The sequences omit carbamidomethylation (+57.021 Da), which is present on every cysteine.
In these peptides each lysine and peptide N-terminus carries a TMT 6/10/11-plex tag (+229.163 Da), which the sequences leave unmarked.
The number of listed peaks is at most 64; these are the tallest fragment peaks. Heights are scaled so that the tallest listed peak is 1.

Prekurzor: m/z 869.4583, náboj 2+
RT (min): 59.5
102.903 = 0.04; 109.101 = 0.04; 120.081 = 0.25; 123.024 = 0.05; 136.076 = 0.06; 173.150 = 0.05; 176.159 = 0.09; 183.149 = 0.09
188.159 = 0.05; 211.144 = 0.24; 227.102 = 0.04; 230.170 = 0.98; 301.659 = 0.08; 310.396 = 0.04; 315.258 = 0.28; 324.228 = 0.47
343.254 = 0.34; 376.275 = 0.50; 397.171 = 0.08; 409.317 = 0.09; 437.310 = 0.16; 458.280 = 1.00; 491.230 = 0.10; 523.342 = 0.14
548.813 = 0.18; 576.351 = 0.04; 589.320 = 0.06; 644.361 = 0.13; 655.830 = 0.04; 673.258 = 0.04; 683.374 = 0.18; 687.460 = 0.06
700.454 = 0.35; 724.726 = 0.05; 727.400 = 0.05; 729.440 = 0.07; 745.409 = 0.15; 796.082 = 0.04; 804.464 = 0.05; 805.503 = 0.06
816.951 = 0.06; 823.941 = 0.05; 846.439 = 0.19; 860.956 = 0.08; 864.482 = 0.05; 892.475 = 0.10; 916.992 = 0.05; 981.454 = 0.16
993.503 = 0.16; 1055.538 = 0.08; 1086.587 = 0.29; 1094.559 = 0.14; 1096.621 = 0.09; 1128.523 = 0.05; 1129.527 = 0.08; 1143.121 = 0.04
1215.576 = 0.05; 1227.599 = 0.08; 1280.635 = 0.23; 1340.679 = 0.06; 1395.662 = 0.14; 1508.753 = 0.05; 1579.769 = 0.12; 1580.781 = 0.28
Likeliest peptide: IDWTFYCFK
ID confidence: 99%
Modifications: only the fixed ones
Theoretical neutral mass: 1736.9002 Da
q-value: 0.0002
Protein's organism: Oceanidesulfovibrio marinus
Measured neutral mass: 1736.902 Da
Explained peaks: 120.081 imm(F); 136.076 imm(Y); 230.170 intact tag; 315.258 a1; 343.254 b1; 376.275 y1; 458.280 b2; 523.342 y2; 644.361 b3; 683.374 y3; 727.400 b4-H2O; 745.409 b4; 846.439 y4; 864.482 a5; 892.475 b5; 993.503 y5; 1055.538 b6; 1094.559 y6; 1215.576 b7; 1280.635 y7; 1395.662 y8

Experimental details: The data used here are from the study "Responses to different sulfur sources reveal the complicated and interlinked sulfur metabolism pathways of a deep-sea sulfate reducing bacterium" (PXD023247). Sampled organism(s): Oceanidesulfovibrio marinus. Conditions of this sample: run type: fraction series; strain: CS1; material: cells. Proteolytic enzyme: trypsin. Fragmentation: HCD; instrument: Q Exactive Plus.